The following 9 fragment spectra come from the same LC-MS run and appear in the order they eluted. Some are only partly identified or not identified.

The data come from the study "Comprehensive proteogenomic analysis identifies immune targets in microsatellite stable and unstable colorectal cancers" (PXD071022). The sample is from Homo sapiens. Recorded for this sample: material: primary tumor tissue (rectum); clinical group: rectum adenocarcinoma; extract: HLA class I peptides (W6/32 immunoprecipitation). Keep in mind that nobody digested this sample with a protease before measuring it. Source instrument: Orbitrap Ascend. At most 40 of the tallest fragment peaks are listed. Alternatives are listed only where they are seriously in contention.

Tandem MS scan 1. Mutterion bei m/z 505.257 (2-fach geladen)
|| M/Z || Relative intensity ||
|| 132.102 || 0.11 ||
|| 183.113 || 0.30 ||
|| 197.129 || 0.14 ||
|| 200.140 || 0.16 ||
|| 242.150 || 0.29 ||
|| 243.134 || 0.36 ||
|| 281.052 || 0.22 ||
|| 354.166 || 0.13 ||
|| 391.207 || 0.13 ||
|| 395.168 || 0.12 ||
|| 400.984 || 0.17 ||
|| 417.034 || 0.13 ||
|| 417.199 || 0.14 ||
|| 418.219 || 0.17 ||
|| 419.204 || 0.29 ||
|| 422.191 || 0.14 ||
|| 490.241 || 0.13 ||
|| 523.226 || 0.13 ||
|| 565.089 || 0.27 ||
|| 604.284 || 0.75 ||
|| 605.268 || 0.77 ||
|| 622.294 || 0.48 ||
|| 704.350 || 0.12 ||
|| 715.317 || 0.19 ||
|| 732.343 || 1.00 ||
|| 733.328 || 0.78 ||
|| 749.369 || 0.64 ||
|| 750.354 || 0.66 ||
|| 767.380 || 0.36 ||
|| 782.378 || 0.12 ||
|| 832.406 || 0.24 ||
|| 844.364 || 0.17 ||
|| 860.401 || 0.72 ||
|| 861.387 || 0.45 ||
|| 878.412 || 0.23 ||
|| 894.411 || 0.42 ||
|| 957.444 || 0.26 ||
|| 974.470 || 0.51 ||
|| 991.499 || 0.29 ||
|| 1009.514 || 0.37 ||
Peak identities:
y1 +L: 132.102
y7: 782.378
b6: 622.294
b7 +Q: 750.354
b8 +Q: 878.412
y2-H2O: 242.150
y2-NH3: 243.134
b4-H2O: 418.219
b4-NH3: 419.204
b5-NH3: 490.241
b6-H2O: 604.284
b6-NH3: 605.268
b7-H2O: 732.343
b7-NH3: 733.328
b8-H2O: 860.401
b8-NH3: 861.387
a2: 200.140
int. AHAD: 395.168
Best candidate: QVAHADQQL
P(correct): 0.99

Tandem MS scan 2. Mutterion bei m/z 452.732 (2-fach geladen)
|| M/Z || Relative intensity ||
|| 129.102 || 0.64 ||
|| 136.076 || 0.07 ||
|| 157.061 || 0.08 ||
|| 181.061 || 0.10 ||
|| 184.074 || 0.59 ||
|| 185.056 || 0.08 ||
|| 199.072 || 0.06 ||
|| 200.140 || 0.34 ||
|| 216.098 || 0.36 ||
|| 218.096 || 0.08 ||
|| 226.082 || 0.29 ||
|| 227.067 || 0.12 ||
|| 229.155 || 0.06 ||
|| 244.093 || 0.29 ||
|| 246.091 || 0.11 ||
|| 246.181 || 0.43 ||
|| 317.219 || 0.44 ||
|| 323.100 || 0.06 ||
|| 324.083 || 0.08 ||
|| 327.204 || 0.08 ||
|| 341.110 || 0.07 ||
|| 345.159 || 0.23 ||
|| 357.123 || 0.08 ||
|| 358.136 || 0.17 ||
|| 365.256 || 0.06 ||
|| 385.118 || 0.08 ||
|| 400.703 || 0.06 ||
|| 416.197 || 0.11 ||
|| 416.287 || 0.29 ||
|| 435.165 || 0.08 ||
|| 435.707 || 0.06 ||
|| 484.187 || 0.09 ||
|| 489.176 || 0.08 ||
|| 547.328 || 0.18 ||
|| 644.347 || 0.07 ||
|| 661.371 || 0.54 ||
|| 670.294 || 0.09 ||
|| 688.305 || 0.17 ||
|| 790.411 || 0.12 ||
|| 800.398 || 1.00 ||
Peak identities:
y2 +KV: 246.181
y3 +A: 317.219
y4 +V: 416.287
y5 +M: 547.328
y6 +N: 661.371
y7 +E: 790.411
b2 +NE: 244.093
b3 +N: 358.136
b4 +M: 489.176
y2-NH3: 229.155
y6-NH3: 644.347
b2-H2O: 226.082
b2-NH3: 227.067
b3-NH3: 341.110
a2: 216.098
int. AK: 200.140
int. NM-CO: 218.096
int. NM: 246.091
int. NMV: 345.159
int. NMVA: 416.197
Best candidate: NENMVAKV
P(correct): 0.99

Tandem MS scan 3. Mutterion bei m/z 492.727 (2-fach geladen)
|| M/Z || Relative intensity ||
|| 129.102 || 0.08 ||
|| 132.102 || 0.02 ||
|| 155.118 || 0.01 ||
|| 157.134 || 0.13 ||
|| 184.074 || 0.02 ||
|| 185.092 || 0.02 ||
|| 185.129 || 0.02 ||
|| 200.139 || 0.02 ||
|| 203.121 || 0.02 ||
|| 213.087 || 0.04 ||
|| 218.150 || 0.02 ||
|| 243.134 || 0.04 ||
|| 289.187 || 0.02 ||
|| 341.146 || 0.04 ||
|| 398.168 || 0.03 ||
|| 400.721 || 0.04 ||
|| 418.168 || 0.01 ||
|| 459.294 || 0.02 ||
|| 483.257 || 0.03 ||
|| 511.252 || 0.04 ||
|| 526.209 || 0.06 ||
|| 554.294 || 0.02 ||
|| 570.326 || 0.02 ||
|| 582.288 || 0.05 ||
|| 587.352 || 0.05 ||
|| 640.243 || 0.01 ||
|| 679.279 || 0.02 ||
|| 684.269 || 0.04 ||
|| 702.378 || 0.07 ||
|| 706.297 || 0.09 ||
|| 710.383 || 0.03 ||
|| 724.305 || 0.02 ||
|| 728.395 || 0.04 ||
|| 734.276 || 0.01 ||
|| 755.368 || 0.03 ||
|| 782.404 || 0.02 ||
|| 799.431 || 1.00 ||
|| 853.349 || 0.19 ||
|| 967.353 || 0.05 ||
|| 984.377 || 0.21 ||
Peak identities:
y1 +L: 132.102
b5: 526.209
b7 +PT: 724.305
b8 +E: 853.349
y2-H2O: 243.134
b7-H2O: 706.297
b8-H2O^2: 418.168
Best candidate: MAHADPTEL
P(correct): 0.90
Probable second peptide in the scan: ALPDQGIAKA, 2+, precursor 492.28. Ions: b2 185.129, y2 218.150, y3 289.187, y5 459.294, b6 582.288, y6 587.352, y7 702.378, y8 799.431

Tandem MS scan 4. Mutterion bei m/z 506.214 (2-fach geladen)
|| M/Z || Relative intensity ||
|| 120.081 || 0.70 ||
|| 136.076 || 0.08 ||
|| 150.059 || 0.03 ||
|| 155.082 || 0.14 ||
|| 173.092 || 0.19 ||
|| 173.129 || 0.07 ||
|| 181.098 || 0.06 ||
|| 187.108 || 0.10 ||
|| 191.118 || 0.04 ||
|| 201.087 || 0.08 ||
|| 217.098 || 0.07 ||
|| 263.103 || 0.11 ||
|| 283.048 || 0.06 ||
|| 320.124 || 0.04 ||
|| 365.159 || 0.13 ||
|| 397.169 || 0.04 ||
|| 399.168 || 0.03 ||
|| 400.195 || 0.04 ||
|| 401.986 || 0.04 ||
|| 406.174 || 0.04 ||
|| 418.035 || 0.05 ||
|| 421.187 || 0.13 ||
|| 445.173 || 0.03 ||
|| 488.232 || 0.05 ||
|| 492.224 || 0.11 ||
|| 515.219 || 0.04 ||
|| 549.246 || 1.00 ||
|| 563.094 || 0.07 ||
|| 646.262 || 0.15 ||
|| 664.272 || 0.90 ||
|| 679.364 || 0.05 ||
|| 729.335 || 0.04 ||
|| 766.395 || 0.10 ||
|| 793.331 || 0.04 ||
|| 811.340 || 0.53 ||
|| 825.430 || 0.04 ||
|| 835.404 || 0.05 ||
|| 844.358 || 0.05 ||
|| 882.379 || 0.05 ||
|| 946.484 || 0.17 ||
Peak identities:
y1 +M: 150.059
y3 +RD: 421.187
y4 +A: 492.224
y5 +G: 549.246
y6 +D: 664.272
y7 +F: 811.340
y7^2: 406.174
y8 +A: 882.379
b2 +EA: 201.087
y6-H2O: 646.262
y7-H2O: 793.331
y7-H2O^2: 397.169
b4-H2O: 445.173
b7-H2O: 729.335
b8-H2O: 844.358
a2: 173.092
int. FD: 263.103
int. FDG: 320.124
int. DGAR: 400.195
Imm-F: 120.081
Best candidate: EAFDGARDM
P(correct): 0.99

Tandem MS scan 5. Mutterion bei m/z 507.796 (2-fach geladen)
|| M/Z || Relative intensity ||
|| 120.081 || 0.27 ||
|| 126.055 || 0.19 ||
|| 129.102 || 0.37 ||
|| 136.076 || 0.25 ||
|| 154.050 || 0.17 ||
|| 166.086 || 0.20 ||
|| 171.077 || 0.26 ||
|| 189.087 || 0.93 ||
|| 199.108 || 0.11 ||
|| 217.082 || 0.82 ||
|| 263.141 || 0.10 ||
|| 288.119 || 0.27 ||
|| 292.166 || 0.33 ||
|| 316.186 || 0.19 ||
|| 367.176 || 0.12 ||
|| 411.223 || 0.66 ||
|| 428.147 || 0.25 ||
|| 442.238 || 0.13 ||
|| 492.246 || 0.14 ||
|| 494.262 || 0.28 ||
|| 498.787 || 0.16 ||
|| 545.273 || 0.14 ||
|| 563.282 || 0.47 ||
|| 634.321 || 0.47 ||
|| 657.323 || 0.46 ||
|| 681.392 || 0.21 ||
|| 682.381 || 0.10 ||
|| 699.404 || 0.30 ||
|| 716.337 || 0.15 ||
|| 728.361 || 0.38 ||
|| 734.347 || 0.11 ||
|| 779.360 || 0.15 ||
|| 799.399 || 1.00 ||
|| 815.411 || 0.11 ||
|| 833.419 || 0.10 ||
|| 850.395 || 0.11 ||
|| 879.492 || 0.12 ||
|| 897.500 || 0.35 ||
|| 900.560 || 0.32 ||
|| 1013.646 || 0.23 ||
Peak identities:
y3 +PTV: 316.186
b6: 699.404
b8 +PT: 897.500
b6-H2O: 681.392
b6-NH3: 682.381
b8-H2O: 879.492
precursor-H2O^2: 498.787
Best candidate: KLIQESPTV
P(correct): 0.75
Not ruled out: anything else, probability 0.25
Probable second peptide in the scan: SEAAYKEAF, 2+, precursor 508.24. Ions: y1 166.086, b2 217.082, b3 288.119, y4 494.262, y5 657.323, y6 728.361, b7 779.360, y7 799.399, b8 850.395

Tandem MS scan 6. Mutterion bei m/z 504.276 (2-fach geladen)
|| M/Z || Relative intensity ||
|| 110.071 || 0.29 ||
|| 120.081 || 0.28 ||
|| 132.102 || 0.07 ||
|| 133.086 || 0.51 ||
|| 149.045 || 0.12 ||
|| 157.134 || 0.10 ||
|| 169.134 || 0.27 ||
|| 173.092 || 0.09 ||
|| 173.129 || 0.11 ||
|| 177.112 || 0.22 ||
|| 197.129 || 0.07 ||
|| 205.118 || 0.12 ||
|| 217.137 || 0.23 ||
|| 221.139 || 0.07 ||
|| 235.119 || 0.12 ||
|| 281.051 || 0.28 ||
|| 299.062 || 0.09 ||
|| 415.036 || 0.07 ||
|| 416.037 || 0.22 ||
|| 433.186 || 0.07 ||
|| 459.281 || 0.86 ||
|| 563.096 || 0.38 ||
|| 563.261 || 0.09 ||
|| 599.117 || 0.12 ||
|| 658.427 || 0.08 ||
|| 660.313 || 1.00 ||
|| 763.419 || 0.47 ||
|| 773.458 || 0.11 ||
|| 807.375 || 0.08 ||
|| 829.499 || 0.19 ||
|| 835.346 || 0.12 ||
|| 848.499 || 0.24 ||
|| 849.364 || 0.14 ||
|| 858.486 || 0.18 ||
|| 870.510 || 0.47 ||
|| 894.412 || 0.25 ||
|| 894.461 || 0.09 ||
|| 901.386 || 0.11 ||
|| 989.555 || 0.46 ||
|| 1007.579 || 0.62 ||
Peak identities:
y2 +SV: 205.118
y7: 763.419
y8 +M: 894.461
a2: 217.137
Best candidate: LMTKEISSV
P(correct): 0.90

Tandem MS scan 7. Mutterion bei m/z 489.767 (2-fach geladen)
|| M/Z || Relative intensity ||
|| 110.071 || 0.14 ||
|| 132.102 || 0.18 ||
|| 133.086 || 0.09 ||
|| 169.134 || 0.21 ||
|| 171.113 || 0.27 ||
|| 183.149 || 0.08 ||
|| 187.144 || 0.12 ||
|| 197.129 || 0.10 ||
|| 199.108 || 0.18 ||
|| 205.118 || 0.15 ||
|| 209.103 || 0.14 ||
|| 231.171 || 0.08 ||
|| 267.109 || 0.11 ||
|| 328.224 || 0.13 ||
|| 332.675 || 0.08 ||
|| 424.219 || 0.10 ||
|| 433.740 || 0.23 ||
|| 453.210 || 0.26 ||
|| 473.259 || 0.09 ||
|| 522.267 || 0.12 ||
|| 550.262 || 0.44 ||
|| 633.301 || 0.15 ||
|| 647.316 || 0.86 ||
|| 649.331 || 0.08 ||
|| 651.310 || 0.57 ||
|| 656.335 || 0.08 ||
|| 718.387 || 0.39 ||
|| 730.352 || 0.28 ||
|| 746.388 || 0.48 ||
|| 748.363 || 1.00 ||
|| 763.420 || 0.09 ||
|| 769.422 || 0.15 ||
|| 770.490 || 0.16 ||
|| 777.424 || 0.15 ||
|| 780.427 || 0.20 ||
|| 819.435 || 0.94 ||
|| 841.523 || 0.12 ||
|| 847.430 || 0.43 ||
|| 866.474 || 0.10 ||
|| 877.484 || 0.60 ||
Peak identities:
y1 +L: 132.102
y2 +V: 231.171
y3 +P: 328.224
y7: 780.427
y8 +P: 877.484
b2 +TP: 199.108
b5 +SVH: 522.267
b6 +E: 651.310
b7 +P: 748.363
b8 +V: 847.430
b8^2: 424.219
b6-H2O: 633.301
b7-H2O: 730.352
a2: 171.113
a8: 819.435
int. PV-CO: 169.134
int. PV: 197.129
int. HE: 267.109
int. SVHE: 453.210
int. PSVHE: 550.262
int. PSVHEP: 647.316
Imm-H: 110.071
Best candidate: TPSVHEPVL
P(correct): 0.99
Probable second peptide in the scan: LPLQTSHAL, 2+, precursor 490.28. Ions: y6 656.335, y7 769.422, b7 777.424, y8 866.474

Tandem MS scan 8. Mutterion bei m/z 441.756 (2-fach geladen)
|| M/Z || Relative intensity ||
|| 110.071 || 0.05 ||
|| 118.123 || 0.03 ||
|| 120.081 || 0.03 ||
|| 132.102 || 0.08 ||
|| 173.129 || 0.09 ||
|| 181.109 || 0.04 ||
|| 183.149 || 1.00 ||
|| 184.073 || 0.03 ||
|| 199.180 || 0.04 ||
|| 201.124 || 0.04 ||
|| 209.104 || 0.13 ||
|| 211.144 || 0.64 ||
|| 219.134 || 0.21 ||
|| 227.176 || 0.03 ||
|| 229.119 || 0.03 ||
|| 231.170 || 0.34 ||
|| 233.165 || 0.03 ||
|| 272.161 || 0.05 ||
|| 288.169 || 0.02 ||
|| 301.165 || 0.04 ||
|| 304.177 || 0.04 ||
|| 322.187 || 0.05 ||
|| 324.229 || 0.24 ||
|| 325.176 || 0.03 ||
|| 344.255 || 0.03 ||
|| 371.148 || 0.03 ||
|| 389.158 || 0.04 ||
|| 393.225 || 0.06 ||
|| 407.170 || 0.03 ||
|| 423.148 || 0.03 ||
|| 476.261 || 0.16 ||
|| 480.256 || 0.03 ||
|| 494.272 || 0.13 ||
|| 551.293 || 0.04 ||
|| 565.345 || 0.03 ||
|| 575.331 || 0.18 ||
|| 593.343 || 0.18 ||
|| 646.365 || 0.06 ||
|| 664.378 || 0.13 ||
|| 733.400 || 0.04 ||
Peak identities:
y1 +L: 132.102
y2 +S: 219.134
b2 +HA: 209.104
b3 +I: 322.187
b4 +A: 393.225
b5 +T: 494.272
b6 +V: 593.343
b7 +A: 664.378
y2-H2O: 201.124
y3-H2O: 272.161
b3-H2O: 304.177
b5-H2O: 476.261
b6-H2O: 575.331
b6-H2O^2: 288.169
b7-H2O: 646.365
b8-H2O: 733.400
a2: 181.109
a6: 565.345
Imm-H: 110.071
Best candidate: HAIATVASL
P(correct): 0.99

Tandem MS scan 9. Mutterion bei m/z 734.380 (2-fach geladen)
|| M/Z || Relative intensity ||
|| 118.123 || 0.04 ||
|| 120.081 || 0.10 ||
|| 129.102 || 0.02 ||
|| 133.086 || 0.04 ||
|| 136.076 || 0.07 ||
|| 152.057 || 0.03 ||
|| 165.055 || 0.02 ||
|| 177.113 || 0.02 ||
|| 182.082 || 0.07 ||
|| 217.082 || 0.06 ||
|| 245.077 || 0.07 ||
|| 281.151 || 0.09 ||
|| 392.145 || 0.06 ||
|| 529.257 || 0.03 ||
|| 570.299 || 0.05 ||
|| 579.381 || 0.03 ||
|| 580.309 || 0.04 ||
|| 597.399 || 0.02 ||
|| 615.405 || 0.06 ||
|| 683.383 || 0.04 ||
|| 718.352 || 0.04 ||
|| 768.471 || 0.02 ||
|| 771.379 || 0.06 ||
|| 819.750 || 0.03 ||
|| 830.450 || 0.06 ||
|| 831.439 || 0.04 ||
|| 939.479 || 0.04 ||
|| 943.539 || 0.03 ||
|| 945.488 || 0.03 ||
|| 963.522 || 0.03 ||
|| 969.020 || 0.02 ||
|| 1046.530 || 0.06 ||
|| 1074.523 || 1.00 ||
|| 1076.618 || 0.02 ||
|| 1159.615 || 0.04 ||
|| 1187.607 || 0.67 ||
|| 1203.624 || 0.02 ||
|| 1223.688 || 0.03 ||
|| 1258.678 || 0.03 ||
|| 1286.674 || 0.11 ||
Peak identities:
y1 +Y: 182.082
y2 +V: 281.151
y8: 963.522
y9 +L: 1076.618
y10 +F: 1223.688
b2 +DE: 245.077
b3 +F: 392.145
b6 +LGR: 718.352
b7 +I: 831.439
b8 +N: 945.488
b9 +E: 1074.523
b10 +I: 1187.607
b11 +V: 1286.674
b9-NH3^2: 529.257
a2: 217.082
a9: 1046.530
a10: 1159.615
a11: 1258.678
Imm-F: 120.081
Imm-Y: 136.076
Best candidate: DEFLGRINEIVY
P(correct): 0.99